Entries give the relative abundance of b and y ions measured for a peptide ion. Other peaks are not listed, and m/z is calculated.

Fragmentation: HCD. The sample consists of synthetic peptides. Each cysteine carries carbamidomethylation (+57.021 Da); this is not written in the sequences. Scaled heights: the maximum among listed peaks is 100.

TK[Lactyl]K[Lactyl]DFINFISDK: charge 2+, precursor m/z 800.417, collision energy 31
147.113 21 = y1
262.140 17 = y2
302.171 100 = b2
349.172 69 = y3
439.237 1 = b6++
462.256 32 = y4
492.263 1 = y8++
496.258 1 = b7++
502.287 36 = b3
569.793 3 = b8++
609.324 28 = y5
617.314 10 = b4
626.335 1 = b9++
649.835 2 = y10++
723.367 46 = y6
727.364 1 = b11++
749.893 9 = y11++
764.383 6 = b5
836.451 19 = y7
877.467 3 = b6
983.520 29 = y8
991.509 2 = b7
1098.547 70 = y9
1138.578 3 = b8
1251.662 1 = b9
1298.663 93 = y10
1338.694 1 = b10
1453.721 1 = b11
1498.779 2 = y11

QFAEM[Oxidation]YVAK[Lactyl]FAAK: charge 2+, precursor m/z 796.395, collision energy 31
147.113 66 = y1
218.150 62 = y2
276.134 45 = b2
289.187 60 = y3
347.171 36 = b3
436.255 65 = y4
476.214 9 = b4
578.771 2 = b9++
623.249 1 = b5
636.372 56 = y5
687.824 1 = b11++
707.409 100 = y6
786.313 5 = b6
806.477 77 = y7
969.540 76 = y8
1116.576 32 = y9
1156.534 3 = b9
1245.618 20 = y10
1303.603 3 = b10
1316.656 21 = y11
1374.640 1 = b11
1445.677 1 = b12
1463.724 3 = y12

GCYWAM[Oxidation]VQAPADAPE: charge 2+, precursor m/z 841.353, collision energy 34
148.060 1 = y1
245.113 100 = y2
316.150 5 = y3
381.123 1 = b3
431.177 1 = y4
567.202 1 = b4
599.267 11 = y6
670.304 4 = y7

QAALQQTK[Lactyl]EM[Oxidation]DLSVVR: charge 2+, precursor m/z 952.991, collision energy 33
175.119 76 = y1
200.103 67 = b2
271.140 100 = b3
274.187 30 = y2
373.256 13 = y3
384.224 30 = b4
460.288 39 = y4
512.283 9 = b5
573.372 50 = y5
688.399 22 = y6
835.434 21 = y7
964.477 47 = y8
1164.593 28 = y9
1265.641 61 = y10
1393.699 45 = y11
1521.758 27 = y12

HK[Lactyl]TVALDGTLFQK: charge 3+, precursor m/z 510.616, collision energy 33
147.113 15 = y1
220.119 2 = b3++
268.166 3 = y4++
269.653 6 = b4++
275.171 15 = y2
305.171 5 = b5++
318.689 1 = y5++
338.182 47 = b2
347.200 1 = y6++
419.227 3 = b7++
422.240 38 = y3
439.230 21 = b3
535.324 19 = y4
538.298 43 = b4
609.336 100 = b5
636.372 8 = y5
693.393 31 = y6
722.420 11 = b6
808.420 46 = y7
837.446 4 = b7
894.468 3 = b8
921.504 9 = y8
992.541 2 = y9
995.516 2 = b9

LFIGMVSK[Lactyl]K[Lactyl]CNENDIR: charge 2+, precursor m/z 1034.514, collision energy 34
175.119 33 = y1
261.160 53 = b2
288.203 100 = y2
374.244 3 = b3
403.230 7 = y3
431.265 12 = b4
517.273 17 = y4
562.306 8 = b5
646.315 10 = y5
661.374 3 = b6
760.358 19 = y6
1694.784 10 = y13